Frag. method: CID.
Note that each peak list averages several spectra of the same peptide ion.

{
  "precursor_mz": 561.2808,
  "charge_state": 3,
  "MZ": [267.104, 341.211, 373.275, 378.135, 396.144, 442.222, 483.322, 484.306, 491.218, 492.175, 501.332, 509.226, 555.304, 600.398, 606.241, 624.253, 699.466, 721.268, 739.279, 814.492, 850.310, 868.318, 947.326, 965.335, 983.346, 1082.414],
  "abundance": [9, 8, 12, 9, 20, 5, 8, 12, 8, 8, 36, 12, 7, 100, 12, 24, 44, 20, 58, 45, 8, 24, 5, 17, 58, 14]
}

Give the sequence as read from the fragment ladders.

The neutral mass of the precursor (m/z 561.2808, 3+) is 1680.821 Da.

y series (read from the C-terminus; start 19.018, water plus a proton):
y 373.275: +354.257 = a gap that this step does not resolve
y 501.332: +128.057 = Q
y 600.398: +99.066 = V
y 699.466: +99.068 = V
y 814.492: +115.026 = D
The whole peptide (MH+) lies 867.34 above the last y ion, matching a gap that this step does not resolve

Reading the b ions from the N-terminus, with a proton (1.007) as the start:
b2 267.104: +266.097 = possibly E + H
b3 396.144: +129.040 = E
b4 509.226: +113.082 = L/I
b5 624.253: +115.027 = D
b6 739.279: +115.026 = D
b7 868.318: +129.039 = E
b8 983.346: +115.028 = D
b9 1082.414: +99.068 = V

From these steps alone: (266.097 Da)ELDDEDVVQ(354.257 Da). Mass does not tell L from I, so L stands for either.

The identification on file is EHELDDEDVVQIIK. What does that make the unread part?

266.097 Da is EH, whose residues add up to 266.102.
354.257 Da is IIK, whose residues add up to 354.263.
Whole peptide: calculated 1680.821 Da, measured 1680.821.

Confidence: confident, 99%
Fragment ions: 267.104 b2, 341.211 internal VQI, 373.275 y3, 378.135 b3-H2O, 396.144 b3, 442.222 internal DVVQ, 483.322 y4-H2O, 484.306 y4-NH3, 491.218 b4-H2O, 492.175 b8++, 501.332 y4, 509.226 b4, 600.398 y5, 606.241 b5-H2O, 624.253 b5, 699.466 y6, 721.268 b6-H2O, 739.279 b6, 814.492 y7, 850.310 b7-H2O, 868.318 b7, 965.335 b8-H2O, 983.346 b8, 1082.414 b9